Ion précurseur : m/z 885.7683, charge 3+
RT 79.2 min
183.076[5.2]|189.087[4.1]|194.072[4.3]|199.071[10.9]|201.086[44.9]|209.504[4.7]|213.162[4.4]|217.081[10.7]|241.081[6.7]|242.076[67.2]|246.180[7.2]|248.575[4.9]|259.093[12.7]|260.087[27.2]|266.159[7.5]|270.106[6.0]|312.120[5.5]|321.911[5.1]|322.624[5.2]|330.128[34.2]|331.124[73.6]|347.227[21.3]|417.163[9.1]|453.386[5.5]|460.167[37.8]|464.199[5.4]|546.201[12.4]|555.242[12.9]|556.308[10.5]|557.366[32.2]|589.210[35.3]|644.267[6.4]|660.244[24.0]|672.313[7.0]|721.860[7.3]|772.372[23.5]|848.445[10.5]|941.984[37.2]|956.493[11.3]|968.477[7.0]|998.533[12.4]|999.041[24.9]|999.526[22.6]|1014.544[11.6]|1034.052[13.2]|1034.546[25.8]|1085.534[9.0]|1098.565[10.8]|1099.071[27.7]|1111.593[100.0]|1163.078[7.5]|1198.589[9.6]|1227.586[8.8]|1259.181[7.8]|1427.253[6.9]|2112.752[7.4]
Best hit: (+43.01)-SEAEEAITSFNGHKPPGSSEPITVK 0.90
Modifications: carbamylation on the N-terminus
Calculated monoisotopic mass: 2654.2824 Da
Mass error: +0.3 ppm
Matched intensity: 79%
Protein match: ELAV-like protein 1 (ELAVL1, Q15717)
Observed mass: 2654.283 Da
Order not shown by the fragments: S1-E2, T8-K14, P16-E20, P21-I22, V24-K25
Peak identities:
- 183.08: internal EA-H2O
- 189.09: internal TS
- 199.07: internal SE-H2O
- 201.09: internal EA
- 217.08: internal SE
- 241.08: internal EE-H2O
- 242.08: b2-H2O+
- 246.18: y2+
- 259.09: internal EE
- 260.09: b2+
- 266.16: internal HK
- 312.12: internal EAE-H2O
- 330.13: internal EAE
- 331.12: b3+
- 347.23: y3+
- 460.17: b4+
- 555.24: internal PPGSSE
- 556.31: y11++
- 557.37: y5+
- 589.21: b5+
- 660.24: b6+
- 941.98: y18++
- 998.53: y19++
- 999.04: y19++ iso1
- 1014.54: y10+
- 1034.05: y20++
- 1034.55: y20++ iso1
- 1098.57: y21++
- 1099.07: y21++ iso1
- 1111.59: y11+
- 1163.08: y22++
- 1198.59: y23++

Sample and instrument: The biological material was derived from Homo sapiens. Experimental condition: material: cultured cells; fraction: HILIC fraction 13. The proteins underwent trypsin digestion. The method of fragmentation was HCD.